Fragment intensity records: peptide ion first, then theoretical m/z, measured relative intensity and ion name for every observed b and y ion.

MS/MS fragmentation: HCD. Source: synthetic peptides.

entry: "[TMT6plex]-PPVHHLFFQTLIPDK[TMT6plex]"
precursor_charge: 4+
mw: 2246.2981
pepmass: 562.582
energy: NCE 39
peak_list:
  - mz: 294.681
    intensity: 50
    ion: "y3^2"
  - mz: 330.705
    intensity: 1
    ion: "b4^2"
  - mz: 351.223
    intensity: 1
    ion: "y4^2"
  - mz: 376.276
    intensity: 56
    ion: "y1"
  - mz: 399.235
    intensity: 39
    ion: "b5^2"
  - mz: 444.919
    intensity: 1
    ion: "b9^3"
  - mz: 455.777
    intensity: 43
    ion: "b6^2"
  - mz: 478.601
    intensity: 3
    ion: "b10^3"
  - mz: 491.303
    intensity: 34
    ion: "y2"
  - mz: 523.344
    intensity: 6
    ion: "b3"
  - mz: 529.311
    intensity: 54
    ion: "b7^2"
  - mz: 588.355
    intensity: 100
    ion: "y3"
  - mz: 602.845
    intensity: 27
    ion: "b8^2"
  - mz: 660.403
    intensity: 18
    ion: "b4"
  - mz: 666.874
    intensity: 27
    ion: "b9^2"
  - mz: 701.440
    intensity: 6
    ion: "y4"
  - mz: 717.398
    intensity: 9
    ion: "b10^2"
  - mz: 773.940
    intensity: 1
    ion: "b11^2"
  - mz: 797.462
    intensity: 6
    ion: "b5"
  - mz: 910.546
    intensity: 5
    ion: "b6"
  - mz: 1057.615
    intensity: 2
    ion: "b7"

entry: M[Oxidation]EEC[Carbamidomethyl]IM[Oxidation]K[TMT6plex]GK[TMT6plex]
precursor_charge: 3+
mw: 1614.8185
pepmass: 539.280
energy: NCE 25
peak_list:
  - mz: 277.085
    intensity: 39
    ion: "b2"
  - mz: 376.276
    intensity: 9
    ion: "y1"
  - mz: 395.781
    intensity: 55
    ion: "y3^2"
  - mz: 406.128
    intensity: 28
    ion: "b3"
  - mz: 433.297
    intensity: 48
    ion: "y2"
  - mz: 469.299
    intensity: 100
    ion: "y4^2"
  - mz: 525.841
    intensity: 48
    ion: "y5^2"
  - mz: 566.159
    intensity: 12
    ion: "b4"
  - mz: 592.272
    intensity: 17
    ion: "b7^2"
  - mz: 605.856
    intensity: 91
    ion: "y6^2"
  - mz: 670.378
    intensity: 96
    ion: "y7^2"
  - mz: 679.243
    intensity: 4
    ion: "b5"
  - mz: 734.899
    intensity: 18
    ion: "y8^2"
  - mz: 826.278
    intensity: 4
    ion: "b6"

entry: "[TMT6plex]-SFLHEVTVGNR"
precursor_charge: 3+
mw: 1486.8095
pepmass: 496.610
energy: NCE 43
peak_list:
  - mz: 175.119
    intensity: 25
    ion: "y1"
  - mz: 317.202
    intensity: 26
    ion: "b1"
  - mz: 346.183
    intensity: 12
    ion: "y3"
  - mz: 357.710
    intensity: 16
    ion: "b4^2"
  - mz: 422.232
    intensity: 13
    ion: "b5^2"
  - mz: 445.252
    intensity: 10
    ion: "y4"
  - mz: 464.271
    intensity: 76
    ion: "b2"
  - mz: 546.299
    intensity: 33
    ion: "y5"
  - mz: 577.355
    intensity: 100
    ion: "b3"
  - mz: 645.368
    intensity: 25
    ion: "y6"
  - mz: 714.414
    intensity: 4
    ion: "b4"
  - mz: 774.410
    intensity: 18
    ion: "y7"